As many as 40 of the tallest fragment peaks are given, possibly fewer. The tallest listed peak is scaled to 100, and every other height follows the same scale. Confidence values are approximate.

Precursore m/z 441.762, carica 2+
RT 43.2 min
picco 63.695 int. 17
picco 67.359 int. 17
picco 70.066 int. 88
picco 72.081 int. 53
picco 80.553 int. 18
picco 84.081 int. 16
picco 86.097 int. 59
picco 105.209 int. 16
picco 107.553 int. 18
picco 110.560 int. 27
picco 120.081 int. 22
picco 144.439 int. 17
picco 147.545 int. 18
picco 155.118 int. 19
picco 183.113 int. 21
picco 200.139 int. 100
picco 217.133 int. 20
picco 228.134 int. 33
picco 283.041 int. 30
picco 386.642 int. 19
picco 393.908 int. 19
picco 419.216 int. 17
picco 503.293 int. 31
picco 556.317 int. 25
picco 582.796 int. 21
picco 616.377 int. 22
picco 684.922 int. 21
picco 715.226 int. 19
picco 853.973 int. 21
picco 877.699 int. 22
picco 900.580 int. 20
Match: NLVGPNLR
Probability correct: 0.90
Mods: none; Matched intensity: 41%; Backbone bonds with an ion: 2 of 7; From protein: Sulfurtransferase (LOC115576048, A0A671WIK7)
Annotation:
ion	m/z
Imm-P	70.07
Imm-V	72.08
Imm-L/I	86.10
a2	200.14
b2	228.13
y5	556.32

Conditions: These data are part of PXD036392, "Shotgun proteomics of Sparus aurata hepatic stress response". Species of origin: Sparus aurata. Experimental condition: material: liver; trial: net handling; time: 45 days. Peptides were produced with trypsin as the protease. Spectra were acquired on Q Exactive.